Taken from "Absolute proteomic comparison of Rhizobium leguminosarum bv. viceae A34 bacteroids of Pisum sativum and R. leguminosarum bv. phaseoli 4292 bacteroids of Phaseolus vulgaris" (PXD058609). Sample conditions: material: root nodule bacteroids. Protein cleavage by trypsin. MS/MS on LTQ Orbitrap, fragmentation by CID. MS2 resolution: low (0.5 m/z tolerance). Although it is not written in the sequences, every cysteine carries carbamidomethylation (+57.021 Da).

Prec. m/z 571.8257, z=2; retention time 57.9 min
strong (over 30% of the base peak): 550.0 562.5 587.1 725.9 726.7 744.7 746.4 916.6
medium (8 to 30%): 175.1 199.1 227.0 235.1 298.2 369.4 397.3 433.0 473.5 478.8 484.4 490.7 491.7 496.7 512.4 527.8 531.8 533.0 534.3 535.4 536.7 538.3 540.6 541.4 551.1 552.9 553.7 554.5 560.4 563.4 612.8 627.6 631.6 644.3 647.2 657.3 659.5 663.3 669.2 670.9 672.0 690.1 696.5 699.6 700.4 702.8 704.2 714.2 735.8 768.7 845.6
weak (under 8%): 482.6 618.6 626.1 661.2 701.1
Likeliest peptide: LIAVDAINDAK
Chance of being right: 99%
Modified residues: none; Calculated mass: 1141.6343 Da; Mass error: +2.2 ppm; Bonds covered: 6 of 10; Neutral mass: 1141.637 Da
Peak identities:
b3	298.2
a4	369.4
b4	397.3
b5	512.4
y5	560.4
precursor-H2O²⁺	562.5
y6	631.6
b7	696.5
y7	746.4
y8	845.6
y9	916.6